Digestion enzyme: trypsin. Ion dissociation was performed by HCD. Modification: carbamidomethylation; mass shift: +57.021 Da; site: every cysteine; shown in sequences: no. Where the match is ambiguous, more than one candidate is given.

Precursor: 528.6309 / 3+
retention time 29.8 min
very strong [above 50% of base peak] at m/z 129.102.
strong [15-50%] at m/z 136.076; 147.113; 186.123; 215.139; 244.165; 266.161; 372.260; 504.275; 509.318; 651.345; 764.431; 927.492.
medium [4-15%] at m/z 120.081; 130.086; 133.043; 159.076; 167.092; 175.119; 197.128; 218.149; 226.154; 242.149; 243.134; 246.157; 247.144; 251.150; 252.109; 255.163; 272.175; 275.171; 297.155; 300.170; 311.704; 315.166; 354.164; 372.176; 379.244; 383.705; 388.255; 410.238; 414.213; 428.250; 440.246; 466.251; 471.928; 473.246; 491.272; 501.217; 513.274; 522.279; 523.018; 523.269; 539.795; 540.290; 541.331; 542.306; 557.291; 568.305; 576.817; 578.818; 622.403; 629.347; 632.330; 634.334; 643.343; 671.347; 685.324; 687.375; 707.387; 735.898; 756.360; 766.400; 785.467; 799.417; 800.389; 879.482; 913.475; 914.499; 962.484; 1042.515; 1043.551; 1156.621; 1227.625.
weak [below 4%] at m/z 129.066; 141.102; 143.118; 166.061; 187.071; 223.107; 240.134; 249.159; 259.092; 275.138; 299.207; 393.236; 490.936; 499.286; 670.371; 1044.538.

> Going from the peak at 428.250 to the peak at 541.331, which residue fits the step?
The step is 113.081; leucine or isoleucine (L/I) has residue mass 113.084 and matches it.

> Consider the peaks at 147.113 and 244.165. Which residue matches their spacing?
The residue mass of proline (P) is 97.053, which matches the gap of 97.052.

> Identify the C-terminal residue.
Lysine, i.e. K.

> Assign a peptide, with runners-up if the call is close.
LGKEIEEYIHKPK (confident)

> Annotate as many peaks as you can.
y1-18: 129.102
y2: 244.165
imm Y: 136.076
y4: 509.318
y1: 147.113
y3: 372.260
b4: 428.250
y2-18: 226.154
y1-17: 130.086
y8: 1043.551
y12^2: 735.898
y10^2: 643.343
y4^2: 255.163
internal-GKE: 315.166
y5: 622.403
b7: 799.417
y10-18^2: 634.334
b8: 962.484
y11^3: 471.928
y6: 785.467
b4-18: 410.238
internal-IHK: 379.244
y9^2: 578.818
y8-18^2: 513.274
internal-YIHK: 542.306
b5: 541.331
internal-YIH: 414.213
y12^3 isotope: 491.272
y5^2: 311.704
y9: 1156.621
internal-EIE: 372.176
y7: 914.499
internal-EIE-18: 354.164
y8^2: 522.279
y11^2: 707.387
internal-GKE-18: 297.155
internal-EIEE: 501.217
b3-18^2: 141.102
y6^2: 393.236
y12^3: 490.936
a2: 143.118
b6: 670.371
b3: 299.207